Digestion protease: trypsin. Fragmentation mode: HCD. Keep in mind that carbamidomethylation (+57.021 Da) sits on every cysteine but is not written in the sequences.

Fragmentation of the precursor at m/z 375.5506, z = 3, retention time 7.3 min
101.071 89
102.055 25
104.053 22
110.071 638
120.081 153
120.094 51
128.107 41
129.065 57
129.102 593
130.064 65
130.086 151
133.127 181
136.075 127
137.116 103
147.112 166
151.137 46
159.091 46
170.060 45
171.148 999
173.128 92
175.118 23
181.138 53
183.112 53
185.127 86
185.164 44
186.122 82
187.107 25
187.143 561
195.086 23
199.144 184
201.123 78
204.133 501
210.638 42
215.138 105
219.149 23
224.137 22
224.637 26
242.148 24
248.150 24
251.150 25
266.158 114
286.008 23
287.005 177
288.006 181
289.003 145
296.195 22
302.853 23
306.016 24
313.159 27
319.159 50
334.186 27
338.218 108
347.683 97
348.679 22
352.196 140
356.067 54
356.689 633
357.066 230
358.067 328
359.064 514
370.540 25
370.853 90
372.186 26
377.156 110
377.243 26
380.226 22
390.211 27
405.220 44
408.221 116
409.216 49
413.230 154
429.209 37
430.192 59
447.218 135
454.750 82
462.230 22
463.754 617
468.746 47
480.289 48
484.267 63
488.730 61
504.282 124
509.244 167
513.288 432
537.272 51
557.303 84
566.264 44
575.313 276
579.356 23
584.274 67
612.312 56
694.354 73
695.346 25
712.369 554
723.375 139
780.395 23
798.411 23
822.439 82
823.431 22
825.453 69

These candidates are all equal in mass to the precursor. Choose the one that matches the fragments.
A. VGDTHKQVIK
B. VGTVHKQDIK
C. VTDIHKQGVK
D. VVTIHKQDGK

D. Series b and y, matched ions: 2 for A, 2 for B, 4 for C and 12 for D.

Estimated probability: 99%
Annotation: 171.148: a2+, 110.071: imm(H), 356.689: y6++, 463.754: y8++, 129.102: y1-H2O+, 187.143: int(TI-CO), 712.369: y6+, 204.133: y2+, 513.288: y9++, 575.313: y5+, 199.144: b2+, 509.244: int(HKQD), 147.112: y1+, 413.230: y7++, 130.086: y1-NH3+, 352.196: int(TIH), 447.218: y4+, 504.282: y9-H2O++, 266.158: int(HK), 215.138: int(TI), 347.683: y6-H2O++, 173.128: int(VT-CO), 101.071: imm(Q), 557.303: y5-H2O+, 454.750: y8-H2O++, 186.122: y2-H2O+, 201.123: int(VT), 694.354: y6-H2O+, 825.453: y7+, 430.192: y4-NH3+, 183.112: int(VT-H2O), 319.159: y3+, 480.289: int(TIHK), 429.209: y4-H2O+, 334.186: int(TIH-H2O), 372.186: int(KQD), 251.150: int(IH), 695.346: y6-NH3+, 187.107: y2-NH3+